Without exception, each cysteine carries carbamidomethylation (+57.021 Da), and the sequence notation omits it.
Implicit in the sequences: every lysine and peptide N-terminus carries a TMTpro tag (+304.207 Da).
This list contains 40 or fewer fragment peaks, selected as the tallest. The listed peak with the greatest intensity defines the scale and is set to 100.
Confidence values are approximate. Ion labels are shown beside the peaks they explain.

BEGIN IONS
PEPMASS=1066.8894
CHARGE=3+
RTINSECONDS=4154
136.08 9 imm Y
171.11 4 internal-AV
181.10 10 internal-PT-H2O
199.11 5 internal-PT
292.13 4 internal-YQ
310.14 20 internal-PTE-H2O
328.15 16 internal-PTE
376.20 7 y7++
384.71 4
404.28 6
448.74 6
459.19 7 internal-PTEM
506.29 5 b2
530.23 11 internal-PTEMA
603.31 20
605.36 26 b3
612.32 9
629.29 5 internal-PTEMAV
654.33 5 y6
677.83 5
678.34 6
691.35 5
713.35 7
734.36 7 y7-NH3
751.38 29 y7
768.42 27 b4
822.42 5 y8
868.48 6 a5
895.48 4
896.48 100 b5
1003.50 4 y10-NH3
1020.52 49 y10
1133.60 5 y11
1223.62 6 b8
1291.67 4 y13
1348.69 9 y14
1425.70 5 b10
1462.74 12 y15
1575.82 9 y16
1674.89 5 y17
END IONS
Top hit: SNVYQPTEMAVVLNGGTIPTAPPSHTGR (very high, 99%)
PTMs: only the fixed ones | Precursor error: -0.0 ppm | Intensity explained: 85% | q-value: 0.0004 | Measured neutral mass: 3197.646 Da | Residues the ladder does not order: S1-N2, P6-E8, M9-A10, G16-T17, P19-T20, P23-R28

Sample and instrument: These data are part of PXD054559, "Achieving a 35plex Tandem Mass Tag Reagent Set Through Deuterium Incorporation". Species sampled: Homo sapiens. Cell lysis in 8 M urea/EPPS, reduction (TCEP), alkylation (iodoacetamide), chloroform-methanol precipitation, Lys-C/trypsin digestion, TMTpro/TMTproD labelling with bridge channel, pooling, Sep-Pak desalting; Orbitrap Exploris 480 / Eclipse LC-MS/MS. The peptides come from proteins digested with trypsin. MS/MS fragmentation: HCD.